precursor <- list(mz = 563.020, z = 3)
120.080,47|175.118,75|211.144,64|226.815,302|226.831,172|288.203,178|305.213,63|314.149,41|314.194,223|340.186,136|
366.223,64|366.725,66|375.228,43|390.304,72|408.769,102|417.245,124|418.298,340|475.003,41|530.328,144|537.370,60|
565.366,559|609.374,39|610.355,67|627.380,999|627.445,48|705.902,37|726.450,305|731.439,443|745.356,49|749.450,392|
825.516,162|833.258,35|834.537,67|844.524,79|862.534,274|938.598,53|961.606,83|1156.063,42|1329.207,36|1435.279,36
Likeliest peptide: [TMTpro]-IFPSLVVPLEIR - 99%
Modified residues: a TMTpro tag on the N-terminus; Chemical formula: C75[13C]7H136N16[15N]2O19; Calculated monoisotopic mass: 1686.0405 Da; Intensity explained: 82%; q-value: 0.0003; From protein: Phosphoenolpyruvate carboxylase (ppc, Q6MQ73); Protein positions: 367-378; Taxon: Bdellovibrio bacteriovorus; Order not shown by the fragments: P3-S4
Peaks accounted for:
immonium F	120.080
y1	175.118
int(PL)	211.144
y2	288.203
whole tag	305.213
y5²⁺	314.194
int(PLE)	340.186
a1	390.304
y3	417.245
b1	418.298
y4	530.328
a2	537.370
b2	565.366
y5-H2O	609.374
y5-NH3	610.355
y5	627.380
y6	726.450
b4-H2O	731.439
b4	749.450
y7	825.516
a5	834.537
b5-H2O	844.524
b5	862.534
y8	938.598
b6	961.606

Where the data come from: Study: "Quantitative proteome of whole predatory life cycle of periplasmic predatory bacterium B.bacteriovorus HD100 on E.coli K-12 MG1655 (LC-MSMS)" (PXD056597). Sample source (organism): Bdellovibrio bacteriovorus HD100. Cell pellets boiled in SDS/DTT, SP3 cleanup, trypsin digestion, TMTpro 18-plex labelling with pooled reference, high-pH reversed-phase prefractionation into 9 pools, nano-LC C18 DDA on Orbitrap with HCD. Experimental condition: strain: HD100 and K-12 MG1655; material: cell pellet; genotype: wild type; medium: Ca/HEPES buffer. The digest was prepared with trypsin. These spectra were measured on Orbitrap Fusion Lumos.